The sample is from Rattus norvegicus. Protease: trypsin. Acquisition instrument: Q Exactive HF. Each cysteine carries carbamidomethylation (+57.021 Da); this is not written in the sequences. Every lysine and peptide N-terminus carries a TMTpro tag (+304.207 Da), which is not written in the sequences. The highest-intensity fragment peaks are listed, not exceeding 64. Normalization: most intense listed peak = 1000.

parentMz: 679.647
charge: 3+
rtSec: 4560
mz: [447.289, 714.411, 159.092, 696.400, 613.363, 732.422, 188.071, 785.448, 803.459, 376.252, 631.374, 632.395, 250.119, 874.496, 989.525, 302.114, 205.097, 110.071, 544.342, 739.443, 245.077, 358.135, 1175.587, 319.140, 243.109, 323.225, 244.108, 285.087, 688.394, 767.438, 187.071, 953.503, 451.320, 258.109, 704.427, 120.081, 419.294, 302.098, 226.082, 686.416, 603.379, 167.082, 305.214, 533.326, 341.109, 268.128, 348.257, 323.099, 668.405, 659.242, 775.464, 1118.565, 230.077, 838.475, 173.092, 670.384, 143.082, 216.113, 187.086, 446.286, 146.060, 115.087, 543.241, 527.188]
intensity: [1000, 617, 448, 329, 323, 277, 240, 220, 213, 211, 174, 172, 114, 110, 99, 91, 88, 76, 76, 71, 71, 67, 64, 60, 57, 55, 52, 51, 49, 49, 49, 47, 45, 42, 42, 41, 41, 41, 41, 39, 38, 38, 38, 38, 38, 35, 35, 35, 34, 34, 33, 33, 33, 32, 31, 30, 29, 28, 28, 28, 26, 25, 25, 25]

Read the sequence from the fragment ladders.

In neutral form, the 3+ precursor at m/z 679.647 has a mass of 2035.919 Da.

For the b series, read from the N-terminus and start from a proton (1.007):
b1 376.252: +375.245 = A with the terminal +304.21
b2 447.289: +71.037 = A
b3 544.342: +97.053 = P
b4 631.374: +87.032 = S
b5 732.422: +101.048 = T
b6 803.459: +71.037 = A
b7 874.496: +71.037 = A
b8 989.525: +115.029 = D
b9 1118.565: +129.040 = E
b10 1175.587: +57.022 = G
The whole peptide (MH+ - H2O) lies 843.33 above the last b ion, matching a stretch that the mass alone does not identify

Together the steps give AAPSTAADEG<gap 843.33>, with each open stretch written as its mass.

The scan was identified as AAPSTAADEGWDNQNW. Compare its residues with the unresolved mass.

WDNQNW weighs 843.330, for the gap of 843.33.
Total: 2035.920 Da calculated, 2035.919 Da from the precursor.

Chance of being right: 99%
Interpreted peaks:
447.289,b(2)+
714.411,b(5)-H2O+
159.092,W immonium
613.363,b(4)-H2O+
732.422,b(5)+
785.448,b(6)-H2O+
803.459,b(6)+
376.252,b(1)+
631.374,b(4)+
874.496,b(7)+
989.525,b(8)+
302.114,y(2)-NH3+
205.097,y(1)+
544.342,b(3)+
245.077,internal DE
358.135,internal DNQ
1175.587,b(10)+
319.140,y(2)+
243.109,internal NQ
244.108,internal GW
187.071,internal AD
258.109,internal AAD
704.427,a(5)+
419.294,a(2)+
302.098,internal DEG
603.379,a(4)+
305.214,cleaved tag
348.257,a(1)+
659.242,y(5)-NH3+
775.464,a(6)+
1118.565,b(9)+
230.077,internal DN
173.092,internal TA
143.082,internal AA
216.113,internal GW-CO
187.086,y(1)-H2O+
115.087,internal AA-CO
543.241,internal PSTAAD